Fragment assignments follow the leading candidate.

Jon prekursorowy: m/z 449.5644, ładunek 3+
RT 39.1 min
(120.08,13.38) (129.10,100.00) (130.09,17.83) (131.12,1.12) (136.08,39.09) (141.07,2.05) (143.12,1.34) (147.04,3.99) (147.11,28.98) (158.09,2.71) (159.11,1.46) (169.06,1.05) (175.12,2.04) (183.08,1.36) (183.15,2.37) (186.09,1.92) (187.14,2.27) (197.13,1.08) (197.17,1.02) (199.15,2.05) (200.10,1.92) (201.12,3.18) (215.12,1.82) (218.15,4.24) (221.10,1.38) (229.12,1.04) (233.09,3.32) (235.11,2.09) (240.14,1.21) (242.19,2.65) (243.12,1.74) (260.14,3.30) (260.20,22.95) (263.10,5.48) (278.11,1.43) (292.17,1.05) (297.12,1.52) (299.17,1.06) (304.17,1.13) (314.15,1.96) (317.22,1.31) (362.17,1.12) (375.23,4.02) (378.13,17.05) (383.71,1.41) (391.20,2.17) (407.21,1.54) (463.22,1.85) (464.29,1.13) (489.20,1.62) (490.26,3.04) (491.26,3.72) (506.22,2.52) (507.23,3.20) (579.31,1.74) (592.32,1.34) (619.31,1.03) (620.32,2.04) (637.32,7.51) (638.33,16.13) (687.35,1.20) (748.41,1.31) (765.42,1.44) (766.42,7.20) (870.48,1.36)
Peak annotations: 120.08 F immonium | 129.10 y1-H2O | 130.09 y1-NH3 | 136.08 Y immonium | 147.11 y1 | 159.11 y3++ | 201.12 y2-NH3 | 218.15 y2 | 278.11 b2 | 314.15 internal NAQ | 317.22 y3 | 362.17 internal DFV | 391.20 internal KDF | 464.29 y4 | 491.26 y8-NH3++ | 507.23 b8-NH3++ | 579.31 y5 | 592.32 y10++ | 870.48 y7
Match: YNAQYKDFVAK
Posterior probability: 99%
Not ruled out: none
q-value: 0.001
Species: Treponema denticola

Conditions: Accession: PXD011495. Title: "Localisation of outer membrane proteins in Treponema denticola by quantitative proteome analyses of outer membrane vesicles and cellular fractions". The sample was prepared from Treponema denticola ATCC 35405. The sample: strain: ATCC 35405. Digestion: trypsin. Instrument and fragmentation method: Q Exactive, HCD.